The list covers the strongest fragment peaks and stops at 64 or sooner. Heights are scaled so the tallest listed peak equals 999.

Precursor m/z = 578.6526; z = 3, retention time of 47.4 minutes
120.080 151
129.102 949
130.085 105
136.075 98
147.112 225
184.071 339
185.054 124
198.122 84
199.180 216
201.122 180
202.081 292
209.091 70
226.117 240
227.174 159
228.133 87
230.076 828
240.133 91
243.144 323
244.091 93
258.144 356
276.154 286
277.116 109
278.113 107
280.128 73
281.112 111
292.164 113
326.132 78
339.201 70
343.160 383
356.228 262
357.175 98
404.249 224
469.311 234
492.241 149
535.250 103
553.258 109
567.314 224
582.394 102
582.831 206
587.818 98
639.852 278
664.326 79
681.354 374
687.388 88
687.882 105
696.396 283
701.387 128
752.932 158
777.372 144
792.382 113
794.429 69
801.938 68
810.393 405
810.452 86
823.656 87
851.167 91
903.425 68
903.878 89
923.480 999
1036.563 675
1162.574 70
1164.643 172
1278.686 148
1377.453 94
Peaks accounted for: 129.102 is y1-H2O; 130.085 is y1-NH3; 136.075 is imm Y; 147.112 is y1; 199.180 is int. LL-CO; 202.081 is a2; 227.174 is int. LL; 228.133 is int. LN; 230.076 is b2; 243.144 is int. NK; 244.091 is int. EN; 258.144 is y2-H2O; 276.154 is y2; 278.113 is int. NY; 292.164 is int. YK; 326.132 is b3-NH3; 343.160 is b3; 356.228 is int. LNK; 357.175 is int. LEN; 404.249 is y3; 469.311 is int. LLNK; 535.250 is int. ENYK; 553.258 is b5-NH3; 567.314 is y4; 582.831 is y9++; 639.852 is y10++; 664.326 is y5-NH3; 681.354 is y5; 687.388 is y11-H2O++; 687.882 is y11-NH3++; 696.396 is y11++; 752.932 is y12++; 792.382 is y6-H2O; 801.938 is y13-NH3++; 810.393 is y6; 810.452 is y13++; 923.480 is y7; 1036.563 is y8
Assignment: NDLLNKILENYKEK
Confidence: almost certain
PTMs: none | Chemical formula: C77H128N20O25 | Bond coverage: 13 of 13 | Protein: Steroid 17-alpha-hydroxylase/17,20 lyase (CYP17A1, P05093) | Protein's organism: Homo sapiens | Residues the ladder does not order: none

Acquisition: The sample analysed here came from Homo sapiens. Sample details: clinical group: histologically normal; time: fetal; material: testis; extract: basic reversed-phase peptide fractionation; method: basic reversed-phase fractionation, LTQ Orbitrap Elite; fraction: 14. Protease used: trypsin. Fragmentation technique: HCD.